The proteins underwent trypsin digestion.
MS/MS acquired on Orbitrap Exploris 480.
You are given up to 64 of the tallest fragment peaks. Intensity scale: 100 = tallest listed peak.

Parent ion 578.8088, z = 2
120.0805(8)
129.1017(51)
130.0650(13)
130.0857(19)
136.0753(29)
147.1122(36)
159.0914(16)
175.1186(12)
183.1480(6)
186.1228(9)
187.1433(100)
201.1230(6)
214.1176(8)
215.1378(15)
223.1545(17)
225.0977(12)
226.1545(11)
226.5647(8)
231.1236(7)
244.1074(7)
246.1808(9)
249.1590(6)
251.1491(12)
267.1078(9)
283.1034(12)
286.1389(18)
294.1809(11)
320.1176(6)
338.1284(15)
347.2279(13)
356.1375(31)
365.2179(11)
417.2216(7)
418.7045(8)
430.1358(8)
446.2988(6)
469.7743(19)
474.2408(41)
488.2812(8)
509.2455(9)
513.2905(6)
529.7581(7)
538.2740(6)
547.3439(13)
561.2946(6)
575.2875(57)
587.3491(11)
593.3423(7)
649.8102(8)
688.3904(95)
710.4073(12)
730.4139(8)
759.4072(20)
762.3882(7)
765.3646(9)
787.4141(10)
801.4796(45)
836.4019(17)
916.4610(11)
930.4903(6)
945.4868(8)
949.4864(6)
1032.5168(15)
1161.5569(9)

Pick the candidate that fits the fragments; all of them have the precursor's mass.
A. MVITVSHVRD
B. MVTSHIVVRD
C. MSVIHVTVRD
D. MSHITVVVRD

Best fit: D
b and y ion matches: 1 for A, 2 for B, 2 for C and 8 for D.

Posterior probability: 0.99
Fragment matches: y5(2+) 294.18 | b3-H2O 338.13 | b3 356.14 | y8(2+) 469.77 | y4 488.28 | y9(2+) 513.29 | y5 587.35 | y6 688.39 | y7 801.48